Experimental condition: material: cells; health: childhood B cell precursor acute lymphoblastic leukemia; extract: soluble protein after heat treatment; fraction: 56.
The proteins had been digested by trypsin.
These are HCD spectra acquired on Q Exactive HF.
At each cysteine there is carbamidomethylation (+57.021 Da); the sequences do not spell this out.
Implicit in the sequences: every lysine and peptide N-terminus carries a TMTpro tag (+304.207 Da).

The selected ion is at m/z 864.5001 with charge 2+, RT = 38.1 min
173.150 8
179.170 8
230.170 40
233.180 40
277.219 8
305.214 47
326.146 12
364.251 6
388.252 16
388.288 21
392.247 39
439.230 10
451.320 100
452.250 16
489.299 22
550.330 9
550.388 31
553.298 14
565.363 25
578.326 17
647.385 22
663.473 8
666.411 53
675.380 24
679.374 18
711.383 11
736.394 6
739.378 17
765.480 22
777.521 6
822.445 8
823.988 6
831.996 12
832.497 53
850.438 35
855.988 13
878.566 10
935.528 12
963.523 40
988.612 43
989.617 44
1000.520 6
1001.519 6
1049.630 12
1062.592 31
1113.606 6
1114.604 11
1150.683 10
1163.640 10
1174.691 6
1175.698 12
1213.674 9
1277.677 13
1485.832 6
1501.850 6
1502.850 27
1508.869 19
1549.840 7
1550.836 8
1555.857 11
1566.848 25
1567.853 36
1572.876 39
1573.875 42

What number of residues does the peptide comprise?
Residue count: 10.

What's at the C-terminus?
The residue is lysine (K).

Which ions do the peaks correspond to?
{"451.320": "y1", "666.411": "y3", "305.214": "whole tag", "963.523": "b6", "392.247": "b1", "850.438": "b5", "1062.592": "b7", "565.363": "y2", "765.480": "y4", "679.374": "b3", "578.326": "b2", "1277.677": "b9", "855.988": "prec-17^2+", "935.528": "a6", "1049.630": "y7", "878.566": "y5", "1150.683": "y8", "1163.640": "b8", "550.330": "a2", "822.445": "a5", "364.251": "a1", "736.394": "b4"}

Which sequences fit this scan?
SWTGNLVTNK
Probability correct: 0.99
Alternatives: nothing close

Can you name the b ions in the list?
b1, b2, b3, b4, b5, b6, b7, b8 and b9.

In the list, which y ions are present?
y1, y2, y3, y4, y5, y7 and y8.

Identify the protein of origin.
Leukotriene A-4 hydrolase (LTA4H, P09960), residues 301 to 310.

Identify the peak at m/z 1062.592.
For m/z 1062.592, the assignment is b7: the first 7 residues (SWTGNLV), charge 1+.